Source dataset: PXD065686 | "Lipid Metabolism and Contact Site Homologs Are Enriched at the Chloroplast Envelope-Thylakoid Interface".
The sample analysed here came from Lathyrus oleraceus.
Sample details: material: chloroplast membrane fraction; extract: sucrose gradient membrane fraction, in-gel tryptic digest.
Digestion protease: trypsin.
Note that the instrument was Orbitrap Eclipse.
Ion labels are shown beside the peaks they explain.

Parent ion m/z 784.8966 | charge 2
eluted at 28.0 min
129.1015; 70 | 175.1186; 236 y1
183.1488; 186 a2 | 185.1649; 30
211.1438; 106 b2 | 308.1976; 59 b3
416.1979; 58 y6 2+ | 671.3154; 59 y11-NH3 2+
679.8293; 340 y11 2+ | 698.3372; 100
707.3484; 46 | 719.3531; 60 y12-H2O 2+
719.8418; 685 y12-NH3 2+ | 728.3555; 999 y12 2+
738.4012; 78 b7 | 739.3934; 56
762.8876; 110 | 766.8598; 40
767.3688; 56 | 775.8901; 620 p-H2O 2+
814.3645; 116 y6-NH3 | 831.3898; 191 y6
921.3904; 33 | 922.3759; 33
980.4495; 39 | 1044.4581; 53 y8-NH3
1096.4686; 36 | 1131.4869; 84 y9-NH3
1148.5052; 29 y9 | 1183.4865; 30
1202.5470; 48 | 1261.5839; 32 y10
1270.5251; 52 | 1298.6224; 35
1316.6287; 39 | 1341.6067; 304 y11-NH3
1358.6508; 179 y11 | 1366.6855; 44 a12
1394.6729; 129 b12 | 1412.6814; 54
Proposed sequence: LPPLSTEPNRC(cam)ER
Confidence: confident, 99%
Monoisotopic mass: 1567.7777 Da; Error: +0.6 ppm; Backbone bonds with an ion: 6 of 12; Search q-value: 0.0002; Observed mass: 1567.779 Da; Stretches of unproven order: S5-E7, P8-E12